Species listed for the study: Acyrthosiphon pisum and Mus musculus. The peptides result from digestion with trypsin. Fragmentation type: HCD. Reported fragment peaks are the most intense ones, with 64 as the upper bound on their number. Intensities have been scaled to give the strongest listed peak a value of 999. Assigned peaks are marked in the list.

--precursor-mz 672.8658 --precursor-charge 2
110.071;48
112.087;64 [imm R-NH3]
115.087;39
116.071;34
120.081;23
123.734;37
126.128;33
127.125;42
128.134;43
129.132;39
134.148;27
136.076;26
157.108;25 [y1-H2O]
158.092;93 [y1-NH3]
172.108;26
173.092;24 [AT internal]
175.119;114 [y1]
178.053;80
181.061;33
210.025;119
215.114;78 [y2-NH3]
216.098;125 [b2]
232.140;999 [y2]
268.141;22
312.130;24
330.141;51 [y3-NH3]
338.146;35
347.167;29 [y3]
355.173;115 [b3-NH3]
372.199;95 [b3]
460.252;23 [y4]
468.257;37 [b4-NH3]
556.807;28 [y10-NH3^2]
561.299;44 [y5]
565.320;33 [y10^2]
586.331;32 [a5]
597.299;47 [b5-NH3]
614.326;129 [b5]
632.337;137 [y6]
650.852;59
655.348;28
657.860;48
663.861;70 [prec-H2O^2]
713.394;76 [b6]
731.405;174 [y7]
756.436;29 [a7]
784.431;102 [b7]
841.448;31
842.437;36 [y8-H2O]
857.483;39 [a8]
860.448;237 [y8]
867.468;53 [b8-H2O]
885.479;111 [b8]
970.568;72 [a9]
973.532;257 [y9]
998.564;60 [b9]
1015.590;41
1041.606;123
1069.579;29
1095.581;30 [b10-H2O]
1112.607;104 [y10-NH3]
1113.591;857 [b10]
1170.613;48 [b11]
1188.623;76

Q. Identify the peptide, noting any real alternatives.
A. SQRIEVATLDGR (firm, 99%)